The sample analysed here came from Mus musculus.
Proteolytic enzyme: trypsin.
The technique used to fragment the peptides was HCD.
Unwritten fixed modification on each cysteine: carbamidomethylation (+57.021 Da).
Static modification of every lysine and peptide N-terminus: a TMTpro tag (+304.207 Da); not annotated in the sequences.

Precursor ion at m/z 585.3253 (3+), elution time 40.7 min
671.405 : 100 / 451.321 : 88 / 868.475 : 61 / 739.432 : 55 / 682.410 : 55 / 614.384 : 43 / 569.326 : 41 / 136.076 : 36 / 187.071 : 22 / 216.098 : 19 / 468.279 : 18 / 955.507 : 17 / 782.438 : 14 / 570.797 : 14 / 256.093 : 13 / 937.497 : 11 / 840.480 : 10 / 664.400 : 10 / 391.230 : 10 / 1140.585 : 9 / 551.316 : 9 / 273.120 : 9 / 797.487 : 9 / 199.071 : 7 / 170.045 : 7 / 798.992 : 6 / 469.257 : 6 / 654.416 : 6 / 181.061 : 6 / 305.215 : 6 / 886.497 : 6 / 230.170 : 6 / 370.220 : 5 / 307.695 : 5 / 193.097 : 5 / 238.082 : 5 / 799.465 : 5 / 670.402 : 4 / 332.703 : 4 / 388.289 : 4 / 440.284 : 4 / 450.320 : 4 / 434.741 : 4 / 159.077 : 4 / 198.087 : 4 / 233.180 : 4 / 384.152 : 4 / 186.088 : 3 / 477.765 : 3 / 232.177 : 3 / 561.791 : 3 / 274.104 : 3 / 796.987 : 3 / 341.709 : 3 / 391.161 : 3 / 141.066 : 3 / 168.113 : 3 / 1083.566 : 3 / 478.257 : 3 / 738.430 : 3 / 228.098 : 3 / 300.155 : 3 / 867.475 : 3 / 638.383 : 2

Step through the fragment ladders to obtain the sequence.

The precursor appears at m/z 585.3253 with charge 3+; its neutral mass is 1752.954 Da.

y series, C-terminal end first, starting from the mass of water plus a proton (19.018):
y1 451.321: +432.303 = K(+304.21)
y2 614.384: +163.063 = Y
y3 671.405: +57.021 = G
y4 799.465: +128.060 = Q
y5 886.497: +87.032 = S
Taking the last y ion from MH+ leaves 867.46 = a stretch that the mass alone does not identify

b series, N-terminal residue first, counted from a proton (1.007):
b1 468.279: +467.272 = Y with the terminal +304.21
b2 569.326: +101.047 = T
b3 682.410: +113.084 = L/I
b4 739.432: +57.022 = G
b5 868.475: +129.043 = E
b6 955.507: +87.032 = S
b7 1083.566: +128.059 = Q
b8 1140.585: +57.019 = G
The whole peptide (MH+ - H2O) lies 595.37 above the last b ion, matching a gap, perhaps K(+304.21) + Y

The peptide in the match is YTLGESQGYK, at 1752.954 Da by calculation. Caveat: nothing in these steps tells L from I.

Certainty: high
Peak assignments: {"451.321": "y1", "614.384": "y2", "307.695": "y2(2+)", "671.405": "y3", "799.465": "y4", "886.497": "y5", "468.279": "b1", "569.326": "b2", "682.410": "b3", "739.432": "b4", "868.475": "b5", "955.507": "b6", "1083.566": "b7", "1140.585": "b8", "782.438": "y4-NH3", "551.316": "b2-H2O", "664.400": "b3-H2O", "937.497": "b6-H2O", "440.284": "a1", "654.416": "a3", "840.480": "a5", "159.077": "GE-CO internal", "186.088": "QG internal", "187.071": "GE internal", "198.087": "SQ-H2O internal", "216.098": "SQ internal", "256.093": "GES-H2O internal", "273.120": "SQG internal", "274.104": "GES internal", "300.155": "LGE internal", "136.076": "Imm-Y", "305.215": "intact tag"}